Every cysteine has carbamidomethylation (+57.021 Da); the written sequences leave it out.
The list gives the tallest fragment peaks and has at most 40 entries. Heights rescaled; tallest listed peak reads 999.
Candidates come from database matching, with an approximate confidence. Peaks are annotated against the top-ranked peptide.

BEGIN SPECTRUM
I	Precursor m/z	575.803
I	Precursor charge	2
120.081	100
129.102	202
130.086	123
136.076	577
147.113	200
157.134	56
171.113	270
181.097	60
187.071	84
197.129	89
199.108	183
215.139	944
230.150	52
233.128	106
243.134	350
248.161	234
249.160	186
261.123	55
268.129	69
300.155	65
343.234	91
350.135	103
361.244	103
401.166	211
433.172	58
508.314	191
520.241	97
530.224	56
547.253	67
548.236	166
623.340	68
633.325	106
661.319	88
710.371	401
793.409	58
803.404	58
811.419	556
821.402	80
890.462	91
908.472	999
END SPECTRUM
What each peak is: y(1) = 147.113, y(2) = 248.161, y(3) = 361.244, y(4) = 508.314, y(5) = 623.340, y(6) = 710.371, y(7) = 811.419, y(8) = 908.472, b(2) = 243.134, y(1)-H2O = 129.102, y(1)-NH3 = 130.086, y(2)-H2O = 230.150, y(3)-H2O = 343.234, y(7)-H2O = 793.409, y(8)-H2O = 890.462, a(2) = 215.139, internal-PT-CO = 171.113, internal-PT-H2O = 181.097, internal-PT = 199.108, internal-SDF = 350.135, internal-PTSD = 401.166, internal-PTSDF = 548.236, internal-PTSDFL = 661.319, imm. F = 120.081
Putative IDs:
  LEPTSDFLTK	very high, 99%
PTMs: none | Explained intensity: 76% | Cleavages seen: 8 of 9 | Observed mass: 1149.591 Da

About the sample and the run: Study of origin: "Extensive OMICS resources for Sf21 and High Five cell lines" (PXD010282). Organisms in this study: Spodoptera frugiperda and Trichoplusia ni. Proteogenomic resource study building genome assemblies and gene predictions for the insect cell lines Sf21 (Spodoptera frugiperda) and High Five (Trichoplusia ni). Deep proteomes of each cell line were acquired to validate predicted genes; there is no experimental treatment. Experimental condition: strain: Sf21; material: cells; extract: tryptic peptides, high pH reversed-phase prefractionated; method: MaxQuant Andromeda peak list, HCD FTMS. Cleaved with trypsin. Charge deconvolution was applied to those fragments whose charge was readable.